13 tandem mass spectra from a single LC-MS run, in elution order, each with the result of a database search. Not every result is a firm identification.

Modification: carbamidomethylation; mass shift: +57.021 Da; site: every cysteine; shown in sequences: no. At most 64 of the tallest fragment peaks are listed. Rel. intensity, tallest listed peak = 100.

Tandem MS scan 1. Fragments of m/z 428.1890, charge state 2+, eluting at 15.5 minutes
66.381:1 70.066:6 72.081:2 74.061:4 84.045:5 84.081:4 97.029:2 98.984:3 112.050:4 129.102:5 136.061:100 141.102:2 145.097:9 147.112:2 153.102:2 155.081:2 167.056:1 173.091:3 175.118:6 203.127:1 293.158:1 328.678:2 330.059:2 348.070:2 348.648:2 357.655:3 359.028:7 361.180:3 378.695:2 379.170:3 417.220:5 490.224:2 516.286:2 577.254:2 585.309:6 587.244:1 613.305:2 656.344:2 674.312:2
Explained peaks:
175.118 y1
417.220 y3
516.286 y4
173.091 b2
585.309 y5-H3PO4
293.158 y5-H3PO4²⁺
656.344 y6-H3PO4
328.678 y6-H3PO4²⁺
155.081 b2-H2O
74.061 a1
145.097 a2
72.081 imm(V)
84.045 imm(Q-NH3)
Rank 1: TAS[Phospho]VNQR
Conf.: confident, 99%
Close rivals: none

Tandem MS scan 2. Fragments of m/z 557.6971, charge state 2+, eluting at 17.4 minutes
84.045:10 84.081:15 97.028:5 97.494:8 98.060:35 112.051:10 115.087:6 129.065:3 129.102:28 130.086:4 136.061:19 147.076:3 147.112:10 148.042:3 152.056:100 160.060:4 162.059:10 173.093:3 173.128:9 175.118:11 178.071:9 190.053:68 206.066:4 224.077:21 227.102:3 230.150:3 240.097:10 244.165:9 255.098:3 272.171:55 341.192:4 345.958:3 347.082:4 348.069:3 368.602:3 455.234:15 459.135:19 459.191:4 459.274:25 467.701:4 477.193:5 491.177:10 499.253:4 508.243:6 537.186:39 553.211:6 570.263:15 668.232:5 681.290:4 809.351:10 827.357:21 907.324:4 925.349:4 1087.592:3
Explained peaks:
175.118 y1
272.171 y2
553.211 y4
668.232 y5
190.053 b1
341.192 y3-H3PO4
455.234 y4-H3PO4
570.263 y5-H3PO4
827.357 y7-H3PO4
907.324 y7-H2O
255.098 b2-CH4SO
162.059 a1
84.045 imm(E-H2O)
Rank 1: [Acetyl]-M[Oxidation]EQDNS[Phospho]PR
Conf.: confident, 99%
Close rivals: none

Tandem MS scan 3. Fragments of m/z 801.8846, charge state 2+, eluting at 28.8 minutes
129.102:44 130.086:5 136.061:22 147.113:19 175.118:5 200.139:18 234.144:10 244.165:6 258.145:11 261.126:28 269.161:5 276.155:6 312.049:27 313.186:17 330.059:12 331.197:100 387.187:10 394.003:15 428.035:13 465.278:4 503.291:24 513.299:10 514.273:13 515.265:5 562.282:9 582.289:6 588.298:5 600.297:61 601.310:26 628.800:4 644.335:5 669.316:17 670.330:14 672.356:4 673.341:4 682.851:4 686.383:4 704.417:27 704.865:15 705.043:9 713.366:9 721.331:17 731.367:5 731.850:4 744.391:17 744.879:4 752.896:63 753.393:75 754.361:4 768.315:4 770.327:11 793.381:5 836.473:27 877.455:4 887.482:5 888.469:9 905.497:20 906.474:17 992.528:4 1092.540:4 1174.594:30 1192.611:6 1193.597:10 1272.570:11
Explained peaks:
147.113 y1
234.144 y2
331.197 y3
600.297 y6
514.273 b5
836.473 b8
1272.570 b12
129.102 y1-H2O
130.086 y1-NH3
313.186 y3-H2O
582.289 y6-H2O
669.316 y7-H3PO4
905.497 b9-H3PO4
1174.594 b12-H3PO4
752.896 p-H3PO4²⁺
753.393 p-H3PO4²⁺+i
Rank 1: AANRTPPKS[Phospho]PGDPSK
Conf.: fairly confident, 90%
Close rivals: none

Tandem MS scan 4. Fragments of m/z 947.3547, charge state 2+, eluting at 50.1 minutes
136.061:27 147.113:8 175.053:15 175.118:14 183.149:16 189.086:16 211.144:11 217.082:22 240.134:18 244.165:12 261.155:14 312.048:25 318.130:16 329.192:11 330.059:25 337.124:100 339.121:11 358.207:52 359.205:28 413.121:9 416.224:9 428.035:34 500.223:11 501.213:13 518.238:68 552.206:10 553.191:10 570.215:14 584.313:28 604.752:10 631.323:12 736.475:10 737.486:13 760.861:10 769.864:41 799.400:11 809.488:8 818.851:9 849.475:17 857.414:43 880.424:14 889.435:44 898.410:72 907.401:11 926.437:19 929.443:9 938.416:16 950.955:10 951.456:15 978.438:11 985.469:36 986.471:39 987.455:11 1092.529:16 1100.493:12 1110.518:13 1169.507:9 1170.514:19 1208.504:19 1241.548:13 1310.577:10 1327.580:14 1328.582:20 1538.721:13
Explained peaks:
147.113 y1
261.155 y2
358.207 y3
518.238 y4
631.323 y5
857.414 y7
1208.504 y10
604.752 y10²⁺
217.082 b2
318.130 b3
501.213 y4-NH3
926.437 y8-H3PO4
1110.518 y10-H3PO4
189.086 a2
Rank 1: SETSS[Phospho]NPSS[Phospho]PEICPNK
Conf.: tentative, 50%
Close rivals: SETS[Phospho]SNPSS[Phospho]PEICPNK - tentative, 45%
These differ only in where the modification sits.

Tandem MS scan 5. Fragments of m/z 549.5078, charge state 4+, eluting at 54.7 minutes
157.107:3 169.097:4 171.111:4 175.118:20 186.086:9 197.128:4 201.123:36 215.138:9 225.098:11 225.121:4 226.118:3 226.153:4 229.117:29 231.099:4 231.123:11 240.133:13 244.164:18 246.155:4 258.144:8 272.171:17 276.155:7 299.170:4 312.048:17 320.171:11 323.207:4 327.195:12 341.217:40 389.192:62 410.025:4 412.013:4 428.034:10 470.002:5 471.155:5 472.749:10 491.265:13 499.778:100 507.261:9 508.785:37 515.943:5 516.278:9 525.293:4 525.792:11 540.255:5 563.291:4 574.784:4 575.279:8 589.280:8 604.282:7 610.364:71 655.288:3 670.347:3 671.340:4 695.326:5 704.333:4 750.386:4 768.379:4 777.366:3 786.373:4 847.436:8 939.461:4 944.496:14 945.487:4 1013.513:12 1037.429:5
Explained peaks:
244.164 y2
341.217 y3
171.111 y3²⁺
750.386 y7
847.436 y8
944.496 y9
472.749 y9²⁺
229.117 b2
226.153 y2-H2O
323.207 y3-H2O
1013.513 y10-H3PO4
507.261 y10-H3PO4²⁺
201.123 a2
299.170 internal LGQ
604.282 internal PPNASH
Rank 1: VELGQNGEEKS[Phospho]PPNASHPPK
Conf.: fairly confident, 90%
Close rivals: none

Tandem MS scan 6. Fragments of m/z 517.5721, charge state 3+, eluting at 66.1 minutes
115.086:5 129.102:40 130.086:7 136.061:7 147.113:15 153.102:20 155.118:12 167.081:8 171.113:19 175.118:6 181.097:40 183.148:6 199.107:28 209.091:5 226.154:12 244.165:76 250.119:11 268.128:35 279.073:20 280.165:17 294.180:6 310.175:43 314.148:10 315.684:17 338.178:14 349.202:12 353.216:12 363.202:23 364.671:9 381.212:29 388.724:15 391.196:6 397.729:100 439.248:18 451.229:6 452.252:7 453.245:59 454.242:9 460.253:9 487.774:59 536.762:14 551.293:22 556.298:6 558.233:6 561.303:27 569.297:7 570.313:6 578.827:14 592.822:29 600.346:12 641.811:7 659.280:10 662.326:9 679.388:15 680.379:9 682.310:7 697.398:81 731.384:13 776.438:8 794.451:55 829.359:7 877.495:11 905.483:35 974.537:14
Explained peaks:
147.113 y1
244.165 y2
600.346 y5
697.398 y6
349.202 y6²⁺
794.451 y7
397.729 y7²⁺
536.762 y9²⁺
279.073 b2
129.102 y1-H2O
130.086 y1-NH3
226.154 y2-H2O
679.388 y6-H2O
776.438 y7-H2O
388.724 y7-H2O²⁺
877.495 y8-H3PO4
439.248 y8-H3PO4²⁺
974.537 y9-H3PO4
487.774 y9-H3PO4²⁺
181.097 b2-H3PO4
268.128 b3-H3PO4
381.212 b4-H3PO4
558.233 b5-H2O
659.280 b6-H3PO4
454.242 internal PARE
551.293 internal PPARE
Rank 1: T[Phospho]PSLPT[Phospho]PPAREPK
Conf.: fairly confident, 85%
Close rivals: TPS[Phospho]LPT[Phospho]PPAREPK - doubtful, 15%
These differ only in where the modification sits.

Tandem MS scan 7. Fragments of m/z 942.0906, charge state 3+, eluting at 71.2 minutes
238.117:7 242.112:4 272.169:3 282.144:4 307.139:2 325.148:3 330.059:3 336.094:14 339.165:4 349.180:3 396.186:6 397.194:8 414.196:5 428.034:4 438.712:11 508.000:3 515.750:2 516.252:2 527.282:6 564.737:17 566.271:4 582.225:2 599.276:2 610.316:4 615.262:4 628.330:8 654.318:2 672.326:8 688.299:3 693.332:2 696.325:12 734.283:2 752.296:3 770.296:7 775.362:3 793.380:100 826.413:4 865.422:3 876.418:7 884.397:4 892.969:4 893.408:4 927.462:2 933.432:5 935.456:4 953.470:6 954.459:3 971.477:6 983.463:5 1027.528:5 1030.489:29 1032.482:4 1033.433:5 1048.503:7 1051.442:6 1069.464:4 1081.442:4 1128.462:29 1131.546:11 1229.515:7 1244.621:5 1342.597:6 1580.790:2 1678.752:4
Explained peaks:
349.180 y3
599.276 y5
696.325 y6
793.380 y7
397.194 y7²⁺
1128.462 y10
564.737 y10²⁺
1229.515 y11
615.262 y11²⁺
1342.597 y12
582.225 b6
775.362 y7-H2O
876.418 y8-H3PO4
438.712 y8-H3PO4²⁺
933.432 y9-H3PO4
1030.489 y10-H3PO4
515.750 y10-H3PO4²⁺
1131.546 y11-H3PO4
566.271 y11-H3PO4²⁺
1244.621 y12-H3PO4
672.326 b8-H3PO4
752.296 b8-H2O
971.477 b11-H3PO4
1051.442 b11-H2O
1678.752 b18-H2O
242.112 internal PGS
282.144 internal PPS
336.094 internal PGT[Phospho]
414.196 internal PGSTA
527.282 internal PGSTAI
516.252 y10-H3PO4²⁺+i
Rank 1: AGKS[Phospho]GTSTPTTPGSTAITPGT[Phospho]PPSYSSR
Conf.: tentative, 60%
Close rivals: AGKSGT[Phospho]STPTTPGSTAITPGT[Phospho]PPSYSSR - doubtful, 20%; AGKSGTST[Phospho]PTTPGSTAITPGT[Phospho]PPSYSSR - doubtful, 5%
These differ only in where the modification sits.

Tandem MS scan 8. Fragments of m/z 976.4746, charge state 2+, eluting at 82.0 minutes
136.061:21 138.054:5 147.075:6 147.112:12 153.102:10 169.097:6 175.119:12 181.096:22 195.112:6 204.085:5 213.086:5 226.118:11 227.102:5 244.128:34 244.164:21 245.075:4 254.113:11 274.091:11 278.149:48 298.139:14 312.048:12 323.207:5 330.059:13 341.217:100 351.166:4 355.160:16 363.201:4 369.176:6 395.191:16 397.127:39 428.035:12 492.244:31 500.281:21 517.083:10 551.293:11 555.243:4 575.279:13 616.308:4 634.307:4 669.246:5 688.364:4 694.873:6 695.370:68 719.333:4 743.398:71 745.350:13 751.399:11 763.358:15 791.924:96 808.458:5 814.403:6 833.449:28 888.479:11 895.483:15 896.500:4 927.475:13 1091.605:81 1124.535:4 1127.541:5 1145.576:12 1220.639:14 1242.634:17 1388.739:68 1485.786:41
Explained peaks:
147.112 y1
244.164 y2
341.217 y3
695.370 y6
808.458 y7
895.483 y8
1091.605 y10
1220.639 y11
1388.739 y13
694.873 y13²⁺
1485.786 y14
743.398 y14²⁺
791.924 y15²⁺
323.207 y3-H2O
833.449 y16-H3PO4²⁺
369.176 b4-H3PO4
763.358 b8-H3PO4
927.475 p-H3PO4²⁺
169.097 internal PA
195.112 internal PP
226.118 internal PQ
227.102 internal EP
298.139 internal PAE
355.160 internal PQE
363.201 internal PPPA
395.191 internal PPAE
492.244 internal PPPAE
Rank 1: STT[Phospho]PPPAEPVSLPQEPPK
Conf.: tentative, 60%
Close rivals: S[Phospho]TTPPPAEPVSLPQEPPK - doubtful, 25%; ST[Phospho]TPPPAEPVSLPQEPPK - doubtful, 10%
These differ only in where the modification sits.

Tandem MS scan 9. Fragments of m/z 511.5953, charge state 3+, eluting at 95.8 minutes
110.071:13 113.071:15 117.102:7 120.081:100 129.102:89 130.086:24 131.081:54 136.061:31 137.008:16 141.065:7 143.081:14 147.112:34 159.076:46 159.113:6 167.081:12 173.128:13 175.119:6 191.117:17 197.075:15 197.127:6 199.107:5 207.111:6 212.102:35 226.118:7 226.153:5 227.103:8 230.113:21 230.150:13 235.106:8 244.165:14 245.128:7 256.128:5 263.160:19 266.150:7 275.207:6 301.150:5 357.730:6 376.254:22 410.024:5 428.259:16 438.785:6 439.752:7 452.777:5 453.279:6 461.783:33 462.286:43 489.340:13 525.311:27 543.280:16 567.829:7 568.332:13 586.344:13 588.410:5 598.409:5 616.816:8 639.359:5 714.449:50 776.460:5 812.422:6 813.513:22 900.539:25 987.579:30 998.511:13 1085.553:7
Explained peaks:
147.112 y1
275.207 y2
376.254 y3
489.340 y4
588.410 y5
812.422 y7
998.511 y9
1085.553 y10
543.280 y10²⁺
616.816 y11²⁺
159.076 b2
230.113 b3
301.150 b4
129.102 y1-H2O
130.086 y1-NH3
714.449 y7-H3PO4
357.730 y7-H3PO4²⁺
813.513 y8-H3PO4
900.539 y9-H3PO4
987.579 y10-H3PO4
567.829 y11-H3PO4²⁺
141.065 b2-H2O
212.102 b3-H2O
131.081 a2
143.081 internal AA
207.111 internal FS-CO
230.150 internal TK
235.106 internal FS
120.081 imm(F)
Rank 1: ASAAFSSVGS[Phospho]VITKK
Conf.: confident, 99%
Close rivals: none

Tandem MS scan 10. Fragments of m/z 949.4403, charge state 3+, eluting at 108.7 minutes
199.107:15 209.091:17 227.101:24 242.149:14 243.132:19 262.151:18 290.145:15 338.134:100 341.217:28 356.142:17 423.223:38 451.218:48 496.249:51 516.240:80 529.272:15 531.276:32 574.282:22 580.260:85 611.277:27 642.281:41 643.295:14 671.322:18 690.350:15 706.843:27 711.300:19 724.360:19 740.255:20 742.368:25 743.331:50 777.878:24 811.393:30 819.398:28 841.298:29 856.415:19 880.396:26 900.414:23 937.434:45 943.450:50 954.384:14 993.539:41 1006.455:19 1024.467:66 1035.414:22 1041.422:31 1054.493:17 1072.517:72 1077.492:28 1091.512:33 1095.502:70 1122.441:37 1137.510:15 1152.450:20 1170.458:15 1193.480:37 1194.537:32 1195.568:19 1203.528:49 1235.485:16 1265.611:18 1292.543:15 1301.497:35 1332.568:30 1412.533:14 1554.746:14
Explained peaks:
262.151 y2
496.249 y4
611.277 y5
724.360 y6
811.393 y7
1035.414 y9
1122.441 y10
1193.480 y11
1292.543 y12
671.322 b13²⁺
706.843 b14²⁺
742.368 b15²⁺
1554.746 b16
777.878 b16²⁺
937.434 y9-H3PO4
1024.467 y10-H3PO4
1095.502 y11-H3PO4
1265.611 y13-H3PO4
242.149 internal AAV
338.134 internal EEP-H2O
356.142 internal EEP
Rank 1: GPVPQHVVEEPDGAAAVASGS[Phospho]SLDSFSR
Conf.: fairly confident, 85%
Close rivals: GPVPQHVVEEPDGAAAVASGSS[Phospho]LDSFSR - doubtful, 5%
These differ only in where the modification sits.

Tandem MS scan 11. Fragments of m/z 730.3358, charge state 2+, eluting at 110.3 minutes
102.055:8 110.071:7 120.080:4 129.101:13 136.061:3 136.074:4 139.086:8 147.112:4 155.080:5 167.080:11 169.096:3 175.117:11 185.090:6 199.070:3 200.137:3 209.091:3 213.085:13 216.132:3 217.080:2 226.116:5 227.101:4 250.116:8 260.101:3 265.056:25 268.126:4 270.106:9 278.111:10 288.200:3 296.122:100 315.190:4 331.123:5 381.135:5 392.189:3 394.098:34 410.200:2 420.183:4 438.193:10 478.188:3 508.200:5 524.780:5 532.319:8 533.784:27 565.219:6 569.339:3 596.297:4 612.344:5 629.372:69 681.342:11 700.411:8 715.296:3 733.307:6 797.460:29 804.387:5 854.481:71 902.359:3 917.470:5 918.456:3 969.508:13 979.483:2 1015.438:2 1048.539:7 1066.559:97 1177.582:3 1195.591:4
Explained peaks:
175.117 y1
288.200 y2
532.319 y4
629.372 y5
700.411 y6
797.460 y7
854.481 y8
969.508 y9
1066.559 y10
533.784 y10²⁺
1195.591 y11
265.056 b2
394.098 b3
612.344 y5-NH3
1048.539 y10-H2O
524.780 y10-H2O²⁺
1177.582 y11-H2O
167.080 b2-H3PO4
296.122 b3-H3PO4
508.200 b5-H3PO4
565.219 b6-H3PO4
733.307 b8-H3PO4
681.342 p-H3PO4²⁺
155.080 internal GP
169.096 internal PA
185.090 internal PD-CO
209.091 internal PE-H2O
213.085 internal PD
226.116 internal GPA
227.101 internal PE
270.106 internal PDG
438.193 internal PDGPA
102.055 imm(E)
120.080 imm(F)
Rank 1: S[Phospho]PEPDGPAPPFLR
Conf.: confident, 99%
Close rivals: none

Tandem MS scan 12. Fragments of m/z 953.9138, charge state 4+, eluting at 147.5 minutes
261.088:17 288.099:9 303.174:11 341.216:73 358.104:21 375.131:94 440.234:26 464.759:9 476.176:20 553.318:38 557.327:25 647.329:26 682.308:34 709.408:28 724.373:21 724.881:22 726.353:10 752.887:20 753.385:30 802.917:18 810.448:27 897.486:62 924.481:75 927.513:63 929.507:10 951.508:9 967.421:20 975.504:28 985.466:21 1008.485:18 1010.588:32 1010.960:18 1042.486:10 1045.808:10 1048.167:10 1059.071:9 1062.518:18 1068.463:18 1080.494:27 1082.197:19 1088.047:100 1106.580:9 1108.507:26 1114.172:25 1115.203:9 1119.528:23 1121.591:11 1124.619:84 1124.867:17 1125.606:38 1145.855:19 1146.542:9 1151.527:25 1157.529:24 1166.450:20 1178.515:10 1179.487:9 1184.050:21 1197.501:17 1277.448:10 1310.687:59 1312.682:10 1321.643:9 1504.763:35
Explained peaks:
303.174 y2
440.234 y3
553.318 y4
709.408 y6
810.448 y7
897.486 y8
1124.619 y10
1310.687 y11
724.373 y12²⁺
1504.763 y13
752.887 y13²⁺
924.481 y16²⁺
1088.047 y19²⁺
985.466 y25³⁺
375.131 b3
476.176 b4
1106.580 y10-H2O
647.329 y11-NH3²⁺
358.104 b3-NH3
261.088 internal ME
724.881 y12²⁺+i
753.385 y13²⁺+i
Rank 1: NMETSES[Phospho]PESRET[Phospho]PETPFVGHWNLSTGVLHQR
Conf.: tentative, 40%
Close rivals: NMETSES[Phospho]PES[Phospho]RETPETPFVGHWNLSTGVLHQR - doubtful, 20%; NMETS[Phospho]ES[Phospho]PESRETPETPFVGHWNLSTGVLHQR - doubtful, 10%; NMETSESPES[Phospho]RET[Phospho]PETPFVGHWNLSTGVLHQR - doubtful, 5%
These differ only in where the modification sits.

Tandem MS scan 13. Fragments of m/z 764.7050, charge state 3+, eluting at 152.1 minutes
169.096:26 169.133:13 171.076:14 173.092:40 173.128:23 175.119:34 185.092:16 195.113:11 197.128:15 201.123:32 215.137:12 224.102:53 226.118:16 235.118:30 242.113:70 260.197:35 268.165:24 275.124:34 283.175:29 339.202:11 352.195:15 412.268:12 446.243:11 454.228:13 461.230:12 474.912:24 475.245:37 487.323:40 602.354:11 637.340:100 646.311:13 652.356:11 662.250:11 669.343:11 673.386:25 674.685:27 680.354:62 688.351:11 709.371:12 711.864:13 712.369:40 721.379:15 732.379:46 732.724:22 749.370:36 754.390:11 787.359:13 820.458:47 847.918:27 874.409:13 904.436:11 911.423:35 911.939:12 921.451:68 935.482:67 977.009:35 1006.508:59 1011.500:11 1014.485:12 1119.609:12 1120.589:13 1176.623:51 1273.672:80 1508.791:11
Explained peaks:
260.197 y2
487.323 y4
602.354 y5
673.386 y6
820.458 y7
935.482 y8
1006.508 y9
1119.609 y10
1176.623 y11
1273.672 y12
637.340 y12²⁺
754.390 y14²⁺
977.009 y18²⁺
173.092 b2
242.113 b3-H3PO4
921.451 b9-H3PO4
461.230 b9-H3PO4²⁺
911.423 b18-H3PO4²⁺
235.118 internal PH
268.165 internal PGL
283.175 internal PGK
339.202 internal PGLA
454.228 internal PGLAD
680.354 internal PGKYPH
Rank 1: TAS[Phospho]PGKYPHPGLADFADNLIK
Conf.: confident, 98%
Close rivals: none

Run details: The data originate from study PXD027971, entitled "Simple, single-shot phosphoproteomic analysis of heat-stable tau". Species in the dataset: Macaca mulatta and Rattus norvegicus. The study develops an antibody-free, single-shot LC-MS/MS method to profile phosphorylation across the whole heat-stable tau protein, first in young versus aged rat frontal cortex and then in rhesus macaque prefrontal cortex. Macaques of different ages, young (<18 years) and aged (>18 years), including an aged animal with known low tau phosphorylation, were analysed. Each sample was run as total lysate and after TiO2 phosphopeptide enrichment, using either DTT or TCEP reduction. The peptides result from digestion with trypsin. The mass spectrometer used for acquisition was Q Exactive.